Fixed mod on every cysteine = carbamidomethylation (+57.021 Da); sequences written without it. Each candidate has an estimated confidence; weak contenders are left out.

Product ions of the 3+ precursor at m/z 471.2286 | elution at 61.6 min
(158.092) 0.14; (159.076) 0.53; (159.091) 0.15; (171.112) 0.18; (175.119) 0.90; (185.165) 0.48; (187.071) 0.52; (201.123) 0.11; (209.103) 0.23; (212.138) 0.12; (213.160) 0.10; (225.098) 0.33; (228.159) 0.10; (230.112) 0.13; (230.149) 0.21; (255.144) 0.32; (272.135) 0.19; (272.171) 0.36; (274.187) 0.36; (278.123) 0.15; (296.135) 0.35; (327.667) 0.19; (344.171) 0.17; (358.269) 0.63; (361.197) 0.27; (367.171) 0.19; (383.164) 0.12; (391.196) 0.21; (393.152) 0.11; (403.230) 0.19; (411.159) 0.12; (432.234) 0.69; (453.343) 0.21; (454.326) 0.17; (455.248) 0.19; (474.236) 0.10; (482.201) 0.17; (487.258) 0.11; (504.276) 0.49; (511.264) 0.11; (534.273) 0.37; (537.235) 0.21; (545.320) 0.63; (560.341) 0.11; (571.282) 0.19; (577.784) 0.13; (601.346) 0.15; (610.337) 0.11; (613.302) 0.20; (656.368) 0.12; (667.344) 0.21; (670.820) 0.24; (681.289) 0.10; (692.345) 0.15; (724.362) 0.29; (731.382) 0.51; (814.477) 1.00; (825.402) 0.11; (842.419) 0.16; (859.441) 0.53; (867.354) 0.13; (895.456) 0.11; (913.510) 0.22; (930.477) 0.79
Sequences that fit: {"ADASHAQGELAWR": 0.99}
Formula: C60H90N20O20 | Precursor mass error: -0.0 ppm | Bond coverage: 11 of 12 | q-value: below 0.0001 | Source protein: ATP synthase protein I (atpI, Q5LNG8) | Position in protein: 34-46 | Stretches of unproven order: G8-E9
Fragment ions:
(158.092) 0.14 [y(1)-NH3]; (159.076) 0.53 [a(2)]; (159.091) 0.15 [imm. W]; (171.112) 0.18 [unassigned]; (175.119) 0.90 [y(1)]; (185.165) 0.48 [unassigned]; (187.071) 0.52 [b(2)]; (201.123) 0.11 [unassigned]; (209.103) 0.23 [internal-HA]; (212.138) 0.12 [unassigned]; (213.160) 0.10 [unassigned]; (225.098) 0.33 [internal-SH]; (228.159) 0.10 [unassigned]; (230.112) 0.13 [a(3)]; (230.149) 0.21 [unassigned]; (255.144) 0.32 [unassigned]; (272.135) 0.19 [unassigned]; (272.171) 0.36 [unassigned]; (274.187) 0.36 [unassigned]; (278.123) 0.15 [internal-ASH-H2O]; (296.135) 0.35 [internal-ASH]; (327.667) 0.19 [unassigned]; (344.171) 0.17 [y(2)-NH3]; (358.269) 0.63 [unassigned]; (361.197) 0.27 [y(2)]; (367.171) 0.19 [internal-ASHA]; (383.164) 0.12 [unassigned]; (391.196) 0.21 [unassigned]; (393.152) 0.11 [unassigned]; (403.230) 0.19 [unassigned]; (411.159) 0.12 [internal-DASH]; (432.234) 0.69 [y(3)]; (453.343) 0.21 [unassigned]; (454.326) 0.17 [unassigned]; (455.248) 0.19 [unassigned]; (474.236) 0.10 [unassigned]; (482.201) 0.17 [b(5)]; (487.258) 0.11 [unassigned]; (504.276) 0.49 [unassigned]; (511.264) 0.11 [unassigned]; (534.273) 0.37 [y(9)++]; (537.235) 0.21 [unassigned]; (545.320) 0.63 [y(4)]; (560.341) 0.11 [unassigned]; (571.282) 0.19 [unassigned]; (577.784) 0.13 [y(10)++]; (601.346) 0.15 [unassigned]; (610.337) 0.11 [unassigned]; (613.302) 0.20 [y(11)++]; (656.368) 0.12 [unassigned]; (667.344) 0.21 [unassigned]; (670.820) 0.24 [y(12)++]; (681.289) 0.10 [b(7)]; (692.345) 0.15 [unassigned]; (724.362) 0.29 [unassigned]; (731.382) 0.51 [y(6)]; (814.477) 1.00 [unassigned]; (825.402) 0.11 [unassigned]; (842.419) 0.16 [y(7)-NH3]; (859.441) 0.53 [y(7)]; (867.354) 0.13 [b(9)]; (895.456) 0.11 [unassigned]; (913.510) 0.22 [unassigned]; (930.477) 0.79 [y(8)]

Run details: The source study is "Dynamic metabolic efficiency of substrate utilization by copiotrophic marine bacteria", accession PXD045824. Organisms in this study: Alteromonas macleodii and Ruegeria pomeroyi DSS-3. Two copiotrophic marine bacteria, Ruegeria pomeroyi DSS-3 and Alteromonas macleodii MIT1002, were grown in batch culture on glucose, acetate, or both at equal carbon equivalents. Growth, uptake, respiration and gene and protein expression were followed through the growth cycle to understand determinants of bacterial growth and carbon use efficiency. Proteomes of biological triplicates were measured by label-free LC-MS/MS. Experimental condition: strain: DSS-3; material: cells; medium: acetate. For digestion, trypsin was used. Acquired on Orbitrap Fusion.